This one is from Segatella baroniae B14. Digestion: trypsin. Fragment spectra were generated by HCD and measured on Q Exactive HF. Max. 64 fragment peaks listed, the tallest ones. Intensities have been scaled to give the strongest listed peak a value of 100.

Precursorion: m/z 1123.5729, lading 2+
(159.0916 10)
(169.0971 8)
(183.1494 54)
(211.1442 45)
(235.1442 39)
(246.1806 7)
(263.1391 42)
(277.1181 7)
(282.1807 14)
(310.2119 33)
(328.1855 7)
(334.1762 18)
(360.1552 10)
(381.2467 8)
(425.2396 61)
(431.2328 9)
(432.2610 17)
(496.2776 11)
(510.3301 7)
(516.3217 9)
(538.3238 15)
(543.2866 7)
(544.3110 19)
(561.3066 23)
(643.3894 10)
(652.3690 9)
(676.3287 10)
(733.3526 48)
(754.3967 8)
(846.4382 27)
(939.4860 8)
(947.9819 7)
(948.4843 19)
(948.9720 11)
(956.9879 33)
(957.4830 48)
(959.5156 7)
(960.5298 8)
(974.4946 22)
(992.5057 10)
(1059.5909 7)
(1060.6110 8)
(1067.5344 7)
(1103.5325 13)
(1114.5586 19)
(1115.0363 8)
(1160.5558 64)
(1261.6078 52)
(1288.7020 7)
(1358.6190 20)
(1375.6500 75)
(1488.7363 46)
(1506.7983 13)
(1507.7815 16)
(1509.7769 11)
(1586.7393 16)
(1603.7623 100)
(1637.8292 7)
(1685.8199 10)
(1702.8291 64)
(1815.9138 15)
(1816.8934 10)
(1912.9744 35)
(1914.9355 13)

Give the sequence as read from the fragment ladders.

Precursor m/z = 1123.5729, charge = 2+, neutral mass = 2245.131 Da.

y ions in order from the C-terminus, measured from water plus a proton (19.018):
y2 246.1806: +227.1628 = a gap, perhaps K + V
y3 432.2610: +186.0804 = W
y4 561.3066: +129.0456 = E
y5 676.3287: +115.0221 = D
y6 733.3526: +57.0239 = G
y7 846.4382: +113.0856 = L/I
y8 974.4946: +128.0564 = Q
y9 1103.5325: +129.0379 = E
y10 1160.5558: +57.0233 = G
y11 1261.6078: +101.0520 = T
y12 1375.6500: +114.0422 = N
y13 1488.7363: +113.0863 = L/I
y14 1603.7623: +115.0260 = D
y15 1702.8291: +99.0668 = V
y16 1815.9138: +113.0847 = L/I
y17 1912.9744: +97.0606 = P
Subtract the last y ion from the whole peptide (MH+): 333.16 = a gap, perhaps F + W

b ions, from the N-terminus, starting at a proton (1.007):
b2 263.1391: +262.1318 = a gap, perhaps V + Y
b3 334.1762: +71.0371 = A
b4 431.2328: +97.0566 = P
b5 544.3110: +113.0782 = L/I

Together the steps give {262.1318}APLVDLNTGEQLGDEW{227.1628}, with each open stretch written as its mass. Read L as L or I.

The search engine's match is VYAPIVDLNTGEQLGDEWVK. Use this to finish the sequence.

VY weighs 262.132, for the gap of 262.1318.
VK weighs 227.163, for the gap of 227.1628.
Calculated mass 2245.127 Da; observed 2245.131 Da.

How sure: near certain
Peaks accounted for: [(246.1806, "y2"), (432.2610, "y3"), (561.3066, "y4"), (676.3287, "y5"), (733.3526, "y6"), (846.4382, "y7"), (974.4946, "y8"), (1103.5325, "y9"), (1160.5558, "y10"), (1261.6078, "y11"), (1375.6500, "y12"), (1488.7363, "y13"), (1603.7623, "y14"), (1702.8291, "y15"), (1815.9138, "y16"), (1912.9744, "y17"), (956.9879, "y17^2+"), (992.5057, "y18^2+"), (263.1391, "b2"), (334.1762, "b3"), (431.2328, "b4"), (544.3110, "b5"), (1358.6190, "y12-NH3"), (1586.7393, "y14-NH3"), (947.9819, "y17-H2O^2+"), (235.1442, "a2"), (516.3217, "a5"), (1114.5586, "parent-H2O^2+"), (169.0971, "int(AP)"), (183.1494, "int(PI-CO)"), (211.1442, "int(PI)"), (282.1807, "int(API)"), (310.2119, "int(PIV)"), (328.1855, "int(IVD)"), (381.2467, "int(APIV)"), (425.2396, "int(PIVD)"), (538.3238, "int(PIVDL)"), (652.3690, "int(PIVDLN)"), (159.0916, "imm W"), (957.4830, "y17^2+ M+1")]